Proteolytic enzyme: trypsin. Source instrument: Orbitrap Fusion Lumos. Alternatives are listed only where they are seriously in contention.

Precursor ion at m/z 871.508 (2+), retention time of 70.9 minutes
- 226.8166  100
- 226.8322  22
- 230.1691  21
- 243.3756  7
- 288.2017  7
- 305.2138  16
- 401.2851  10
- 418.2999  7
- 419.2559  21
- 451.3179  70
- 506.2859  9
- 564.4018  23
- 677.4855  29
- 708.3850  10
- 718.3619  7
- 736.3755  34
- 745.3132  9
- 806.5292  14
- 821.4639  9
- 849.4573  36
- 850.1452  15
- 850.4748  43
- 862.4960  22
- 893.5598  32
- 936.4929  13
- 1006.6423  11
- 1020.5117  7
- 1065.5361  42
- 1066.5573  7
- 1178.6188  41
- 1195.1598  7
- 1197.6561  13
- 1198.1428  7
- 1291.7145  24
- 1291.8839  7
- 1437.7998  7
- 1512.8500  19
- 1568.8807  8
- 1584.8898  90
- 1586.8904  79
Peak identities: 451.3179: y1 +K[TMTpro] | 564.4018: y2 +I | 677.4855: y3 +L | 806.5292: y4 +E | 893.5598: y5 +S | 1006.6423: y6 +I | 419.2559: b1 +[TMTpro]-N | 506.2859: b2 +S | 736.3755: b4 +TE | 849.4573: b5 +I | 936.4929: b6 +S | 1065.5361: b7 +E | 1178.6188: b8 +L | 718.3619: b4-18 | 708.3850: a4 | 821.4639: a5 | 305.2138: tag ion
Top hit: [TMTpro]-NSTEISELIK[TMTpro] 90%
Mods: a TMTpro tag on the N-terminus and a TMTpro tag on K10
Formula: C64[13C]14H134N14[15N]4O25
Backbone bonds with an ion: 8 of 9
Order not shown by the fragments: T3-E4